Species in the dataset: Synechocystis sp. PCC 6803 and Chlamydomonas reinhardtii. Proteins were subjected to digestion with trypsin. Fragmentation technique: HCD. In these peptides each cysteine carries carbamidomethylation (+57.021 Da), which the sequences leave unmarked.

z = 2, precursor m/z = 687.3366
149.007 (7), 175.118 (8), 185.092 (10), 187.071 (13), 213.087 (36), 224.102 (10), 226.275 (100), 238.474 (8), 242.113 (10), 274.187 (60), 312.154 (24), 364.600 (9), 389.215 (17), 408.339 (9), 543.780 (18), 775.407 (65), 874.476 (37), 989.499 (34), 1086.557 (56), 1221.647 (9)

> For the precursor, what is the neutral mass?
With 1.00728 as the proton mass, (m/z − 1.00728) × 2 = 1372.659 Da.

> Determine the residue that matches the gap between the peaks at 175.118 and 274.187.
Taking the difference yields 99.069, in agreement with valine (V), residue mass 99.068.

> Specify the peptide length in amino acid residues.
12 residues.

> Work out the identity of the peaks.
175.118 y1, 185.092 internal-PD-28, 187.071 b2, 213.087 internal-PD, 274.187 y2, 312.154 internal-PDV, 389.215 y3, 543.780 y9^2, 775.407 y6, 874.476 y7, 989.499 y8, 1086.557 y9

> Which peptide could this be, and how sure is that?
  EGTPDVSWLDVR (prob. 99%)

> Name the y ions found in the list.
y1, y2, y3, y6, y7, y8 and y9.

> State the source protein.
methionine--tRNA ligase (CHLRE_02g087950v5, A0A2K3E124, Chlamydomonas reinhardtii), residues 809 to 820.